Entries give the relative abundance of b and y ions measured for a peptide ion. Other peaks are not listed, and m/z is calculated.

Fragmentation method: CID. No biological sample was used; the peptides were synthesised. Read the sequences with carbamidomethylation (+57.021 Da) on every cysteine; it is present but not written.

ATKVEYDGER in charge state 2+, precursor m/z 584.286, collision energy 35
175.119 27 y1
265.153 13 b5²⁺
301.187 122 b3
361.183 391 y3
400.255 419 b4
476.210 162 y4
497.230 54 b9²⁺
498.243 972 y8²⁺
529.298 162 b5
548.767 324 y9²⁺
639.273 310 y5
692.361 40 b6
768.316 999 y6
807.388 162 b7
867.384 797 y7
993.452 40 b9
995.479 81 y8

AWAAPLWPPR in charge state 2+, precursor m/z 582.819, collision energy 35
175.119 10 y1
258.124 230 b2
272.172 10 y2
329.161 310 b3
369.224 929 y3
383.224 30 y6²⁺
400.198 440 b4
418.742 80 y7²⁺
454.261 20 y8²⁺
497.251 10 b5
547.301 40 y9²⁺
555.304 110 y4
610.335 70 b6
668.388 20 y5
765.441 999 y6
796.414 799 b7
836.478 210 y7
893.467 20 b8
907.515 450 y8

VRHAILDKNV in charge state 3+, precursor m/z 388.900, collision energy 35
118.086 40 y1
197.121 40 b3²⁺
232.129 270 y2
256.177 67 b2
289.182 648 b5²⁺
294.671 149 y5²⁺
345.724 297 b6²⁺
351.213 122 y6²⁺
360.224 81 y3
393.236 122 b3
403.238 54 b7²⁺
455.261 67 y8²⁺
464.273 648 b4
467.285 378 b8²⁺
475.251 432 y4
524.307 904 b9²⁺
533.312 324 y9²⁺
577.357 257 b5
588.335 999 y5
690.441 40 b6
701.419 67 y6
805.468 67 b7